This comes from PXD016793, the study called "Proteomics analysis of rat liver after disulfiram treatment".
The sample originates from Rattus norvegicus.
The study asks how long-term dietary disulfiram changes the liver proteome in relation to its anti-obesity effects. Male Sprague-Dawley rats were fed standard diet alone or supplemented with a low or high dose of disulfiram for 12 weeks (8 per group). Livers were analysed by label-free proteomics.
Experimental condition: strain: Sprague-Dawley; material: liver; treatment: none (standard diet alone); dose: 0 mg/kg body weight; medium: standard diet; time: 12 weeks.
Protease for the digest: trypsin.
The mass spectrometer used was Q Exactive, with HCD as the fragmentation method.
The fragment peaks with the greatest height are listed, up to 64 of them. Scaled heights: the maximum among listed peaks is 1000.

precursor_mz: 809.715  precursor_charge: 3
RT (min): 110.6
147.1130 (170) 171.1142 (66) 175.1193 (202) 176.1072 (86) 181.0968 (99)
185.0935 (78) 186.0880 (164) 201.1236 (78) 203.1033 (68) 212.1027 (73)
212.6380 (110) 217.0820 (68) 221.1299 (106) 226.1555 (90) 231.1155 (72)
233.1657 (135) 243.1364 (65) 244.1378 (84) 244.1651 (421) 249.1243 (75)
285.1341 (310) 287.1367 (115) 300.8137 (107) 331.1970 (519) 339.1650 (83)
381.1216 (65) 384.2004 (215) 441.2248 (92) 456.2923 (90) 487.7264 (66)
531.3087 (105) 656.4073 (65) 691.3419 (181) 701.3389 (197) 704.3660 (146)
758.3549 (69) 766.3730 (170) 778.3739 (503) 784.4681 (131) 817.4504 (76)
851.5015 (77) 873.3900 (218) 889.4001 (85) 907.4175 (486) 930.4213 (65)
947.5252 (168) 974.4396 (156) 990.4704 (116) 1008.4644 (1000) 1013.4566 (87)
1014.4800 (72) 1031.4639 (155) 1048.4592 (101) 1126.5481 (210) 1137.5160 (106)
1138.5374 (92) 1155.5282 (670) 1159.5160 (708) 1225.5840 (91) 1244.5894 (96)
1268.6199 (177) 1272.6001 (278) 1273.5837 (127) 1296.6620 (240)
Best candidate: FHVGPYGDTGQLFTESC[+57.0215]SISPK (99%)
Molecular formula: C108H159N27O35S
Theoretical neutral mass: 2426.1213 Da
Bond coverage: 18 of 21
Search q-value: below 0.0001
From protein: Testis expressed 264 (Tex264, A6I2V0)
Taxon: Rattus norvegicus
Observed mass: 2426.123 Da
Residues whose order the peaks leave open: F1-H2, P5-Y6, S18-I19
Fragment matches:
- 147.1130: y1
- 185.0935: internal SP
- 186.0880: internal GQ
- 201.1236: internal SI
- 217.0820: internal DT
- 221.1299: internal FT-CO
- 226.1555: y2-H2O
- 244.1651: y2
- 249.1243: internal FT
- 285.1341: b2
- 287.1367: internal TGQ
- 331.1970: y3
- 384.2004: b3
- 441.2248: b4
- 487.7264: b9^2
- 531.3087: y5
- 691.3419: y6
- 701.3389: b6
- 758.3549: b7
- 778.3739: y7
- 873.3900: b8
- 889.4001: y8-H2O
- 907.4175: y8
- 974.4396: b9
- 1008.4644: y9
- 1013.4566: b10-H2O
- 1031.4639: b10
- 1137.5160: y10-H2O
- 1155.5282: y10
- 1159.5160: b11
- 1268.6199: y11
- 1272.6001: b12
Apparently also in the isolation window: YC[+57.0215]GLC[+57.0215]DSIVTIYR [z=2] - y1 175.1193, b3 381.1216, y7 851.5015, y9 1126.5481, y11 1296.6620